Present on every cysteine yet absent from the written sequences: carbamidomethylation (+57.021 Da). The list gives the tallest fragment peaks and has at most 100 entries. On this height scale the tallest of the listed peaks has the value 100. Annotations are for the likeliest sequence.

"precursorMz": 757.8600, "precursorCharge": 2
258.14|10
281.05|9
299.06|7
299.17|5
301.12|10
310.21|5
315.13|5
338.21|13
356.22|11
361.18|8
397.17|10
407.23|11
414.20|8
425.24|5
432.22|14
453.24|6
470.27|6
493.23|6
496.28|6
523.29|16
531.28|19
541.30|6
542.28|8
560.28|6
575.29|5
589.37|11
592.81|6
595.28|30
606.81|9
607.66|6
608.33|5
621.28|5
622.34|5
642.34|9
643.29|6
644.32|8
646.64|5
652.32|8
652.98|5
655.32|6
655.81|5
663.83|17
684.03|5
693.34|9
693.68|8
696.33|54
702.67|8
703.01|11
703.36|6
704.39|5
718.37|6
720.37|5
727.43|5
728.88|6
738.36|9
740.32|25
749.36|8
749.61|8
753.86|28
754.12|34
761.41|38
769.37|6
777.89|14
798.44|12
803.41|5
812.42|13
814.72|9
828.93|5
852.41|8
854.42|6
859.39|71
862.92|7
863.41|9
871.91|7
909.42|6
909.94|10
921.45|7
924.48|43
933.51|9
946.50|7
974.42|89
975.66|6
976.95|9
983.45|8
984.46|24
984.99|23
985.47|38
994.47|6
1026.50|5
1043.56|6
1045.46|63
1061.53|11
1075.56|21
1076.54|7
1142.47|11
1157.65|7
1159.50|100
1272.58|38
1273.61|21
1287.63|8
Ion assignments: 361.18 is y3 +DAR; 432.22 is y4 +A; 595.28 is y5 +Y; 696.33 is y6 +T; 859.39 is y7 +Y; 974.42 is y8 +D; 1045.46 is y9 +A; 1159.50 is y10 +N; 1272.58 is y11 +L; 693.34 is y12^2 +L; 356.22 is b3 +ELL; 541.30 is b5 +NA; 1142.47 is y10-NH3; 338.21 is b3-H2O; 453.24 is b4-NH3; 523.29 is b5-H2O; 299.17 is internal LNA; 301.12 is internal NAD; 414.20 is internal LNAD
Top candidate: ELLNADYTYADAR - 0.99
PTMs: none
Elemental formula: C66H99N17O24
Intensity explained: 40%
Backbone bonds with an ion: 10 of 12
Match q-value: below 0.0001
Protein match: Uncharacterized protein (MXAN_5488, Q1D142)
Position in protein: 336-348
Taxon: Myxococcus xanthus
Order not fixed by the main ion series: D11-R13
Another precursor seems to contribute: LREAGLSAYNHNLDTSPEHYGDIISTR, charge 4, m/z 758.12; its peaks: 470.27 is b4; 589.37 is y5; 704.39 is y6; 761.41 is y7; 924.48 is y8; 1061.53 is y9; 1287.63 is y11

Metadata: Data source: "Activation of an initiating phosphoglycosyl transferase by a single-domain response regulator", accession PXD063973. The sample comes from Myxococcus xanthus DK 1622. Sample details: strain: DK1622 background; material: cells. Protease used: trypsin. Acquired on Orbitrap Exploris 480 with HCD.